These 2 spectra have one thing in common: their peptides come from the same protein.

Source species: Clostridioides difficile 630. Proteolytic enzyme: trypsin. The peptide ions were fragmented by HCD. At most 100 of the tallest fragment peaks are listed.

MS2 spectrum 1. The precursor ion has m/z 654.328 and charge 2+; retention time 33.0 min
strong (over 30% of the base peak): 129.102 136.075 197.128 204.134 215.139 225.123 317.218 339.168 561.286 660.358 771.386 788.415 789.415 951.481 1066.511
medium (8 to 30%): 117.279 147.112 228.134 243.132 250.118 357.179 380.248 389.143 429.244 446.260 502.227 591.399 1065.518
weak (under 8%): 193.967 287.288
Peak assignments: 147.112 = y1, 204.134 = y2, 317.218 = y3, 446.260 = y4, 561.286 = y5, 660.358 = y6, 788.415 = y7, 951.481 = y8, 1065.518 = y9, 243.132 = b2, 357.179 = b3, 129.102 = y1-H2O, 771.386 = y7-NH3, 225.123 = b2-H2O, 339.168 = b3-H2O, 502.227 = b4-H2O, 215.139 = a2, 228.134 = internal-LN, 136.075 = imm. Y
Best hit: ELNYQVDELGK
Match probability: 99%

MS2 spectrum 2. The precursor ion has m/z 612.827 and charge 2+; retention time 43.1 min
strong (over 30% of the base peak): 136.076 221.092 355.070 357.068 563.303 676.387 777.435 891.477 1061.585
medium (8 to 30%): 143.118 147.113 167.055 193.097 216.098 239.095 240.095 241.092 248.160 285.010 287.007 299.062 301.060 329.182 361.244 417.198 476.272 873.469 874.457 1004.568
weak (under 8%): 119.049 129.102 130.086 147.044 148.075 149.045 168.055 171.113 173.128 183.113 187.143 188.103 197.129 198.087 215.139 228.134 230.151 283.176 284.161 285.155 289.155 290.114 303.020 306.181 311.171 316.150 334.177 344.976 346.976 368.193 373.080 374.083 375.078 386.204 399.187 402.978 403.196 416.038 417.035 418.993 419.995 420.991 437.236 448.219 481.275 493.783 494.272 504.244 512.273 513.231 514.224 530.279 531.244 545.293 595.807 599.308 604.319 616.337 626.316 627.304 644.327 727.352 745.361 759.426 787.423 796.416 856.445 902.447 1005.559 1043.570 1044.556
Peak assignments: 147.113 = y1, 248.160 = y2, 361.244 = y3, 476.272 = y4, 563.303 = y5, 676.387 = y6, 777.435 = y7, 891.477 = y8, 1004.568 = y9, 1061.585 = y10, 221.092 = b2, 334.177 = b3, 448.219 = b4, 129.102 = y1-H2O, 130.086 = y1-NH3, 230.151 = y2-H2O, 545.293 = y5-H2O, 759.426 = y7-H2O, 873.469 = y8-H2O, 874.457 = y8-NH3, 437.236 = y8-H2O^2, 493.783 = y9-H2O^2, 494.272 = y9-NH3^2, 1043.570 = y10-H2O, 1044.556 = y10-NH3, 193.097 = a2, 306.181 = a3, 604.319 = parent-NH3^2, 143.118 = internal-GI-CO, 171.113 = internal-GI, 187.143 = internal-TI-CO, 188.103 = internal-NT-CO, 197.129 = internal-TI-H2O, 198.087 = internal-NT-H2O, 215.139 = internal-TI, 216.098 = internal-NT, 228.134 = internal-IN, 285.155 = internal-GIN, 311.171 = internal-INT-H2O, 316.150 = internal-ISD, 329.182 = internal-INT, 386.204 = internal-GINT, 417.198 = internal-TISD, 136.076 = imm. Y
Best hit: YGINTISDLTK
Match probability: 99%

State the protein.
ABC-type transport system, glycine betaine/carnitine/choline permease (opuCC, Q18A95).

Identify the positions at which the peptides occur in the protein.
YGINTISDLTK (365-375), ELNYQVDELGK (491-501).

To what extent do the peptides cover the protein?
The peptides include 22 of the 517 residues of the protein (4%).